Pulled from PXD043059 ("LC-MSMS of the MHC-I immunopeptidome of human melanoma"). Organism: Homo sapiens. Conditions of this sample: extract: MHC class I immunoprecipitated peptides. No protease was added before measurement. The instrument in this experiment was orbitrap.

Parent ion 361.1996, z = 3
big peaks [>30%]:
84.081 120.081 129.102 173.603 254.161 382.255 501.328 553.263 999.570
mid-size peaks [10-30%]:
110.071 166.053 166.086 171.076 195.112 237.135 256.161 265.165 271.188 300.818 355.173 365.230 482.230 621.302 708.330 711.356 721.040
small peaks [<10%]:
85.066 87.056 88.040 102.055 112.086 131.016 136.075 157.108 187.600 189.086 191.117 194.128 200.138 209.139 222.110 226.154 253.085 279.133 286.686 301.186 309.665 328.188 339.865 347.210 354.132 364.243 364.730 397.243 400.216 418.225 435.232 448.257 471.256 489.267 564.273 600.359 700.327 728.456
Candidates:
1. RPKFAKTSM(ox) (0.99)
PTMs: oxidation on M9; Molecular formula: C47H80N14O13S; Bonds covered: 7 of 8; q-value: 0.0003; Source protein: Lactosylceramide alpha-2,3-sialyltransferase (ST3GAL5, Q9UNP4); Taxon: Homo sapiens; Order not fixed by the main ion series: R1-P2
Matched peaks: 120.081: F immonium; 254.161: b2+; 382.255: b3+; 84.081: K-NH3 immonium; 553.263: y5+; 166.053: y1+; 256.161: b4-H2O++; 237.135: b2-NH3+; 265.165: b4++; 482.230: y4+; 365.230: b3-NH3+; 364.243: b3-H2O+; 364.730: b6++; 489.267: y5-CH4SO+; 700.327: y6+; 112.086: R-NH3 immonium; 102.055: y1-CH4SO+; 728.456: b6+; 253.085: y2+; 189.086: y2-CH4SO+; 339.865: p-CH4SO+++; 448.257: internal FAKT; 354.132: y3+; 600.359: b5+; 347.210: internal KFA; 301.186: internal AKT